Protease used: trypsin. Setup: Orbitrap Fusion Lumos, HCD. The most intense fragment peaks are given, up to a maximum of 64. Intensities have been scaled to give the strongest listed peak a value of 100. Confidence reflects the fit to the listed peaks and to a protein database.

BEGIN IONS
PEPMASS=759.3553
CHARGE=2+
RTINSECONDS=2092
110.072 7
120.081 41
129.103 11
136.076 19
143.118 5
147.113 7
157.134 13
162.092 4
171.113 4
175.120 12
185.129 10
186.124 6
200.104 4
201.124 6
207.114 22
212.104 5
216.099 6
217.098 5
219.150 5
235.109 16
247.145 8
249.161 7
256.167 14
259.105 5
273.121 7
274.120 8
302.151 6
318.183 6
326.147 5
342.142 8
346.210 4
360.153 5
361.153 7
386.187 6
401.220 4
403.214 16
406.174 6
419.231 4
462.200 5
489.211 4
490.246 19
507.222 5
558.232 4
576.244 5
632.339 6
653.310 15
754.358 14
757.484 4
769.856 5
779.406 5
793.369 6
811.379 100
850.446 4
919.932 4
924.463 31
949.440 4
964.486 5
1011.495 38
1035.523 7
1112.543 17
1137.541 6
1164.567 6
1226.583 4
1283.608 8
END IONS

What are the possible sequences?
FSGNTSIGTYSPMR (confidence 99%)

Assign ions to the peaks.
120.081: immonium F; 136.076: immonium Y; 143.118: int(IG-CO); 171.113: int(IG); 175.120: y1; 201.124: int(SI); 207.114: a2; 216.099: int(NT); 217.098: b2-H2O; 235.109: b2; 259.105: int(SGN); 273.121: int(GNT); 274.120: b3-H2O; 360.153: int(SGNT); 386.187: y3-NH3; 403.214: y3; 406.174: b4; 489.211: b5-H2O; 490.246: y4; 507.222: b5; 576.244: b6-H2O; 653.310: y5; 754.358: y6; 793.369: y7-H2O; 811.379: y7; 924.463: y8; 1011.495: y9; 1112.543: y10; 1226.583: y11; 1283.608: y12

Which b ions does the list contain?
b2, b4 and b5.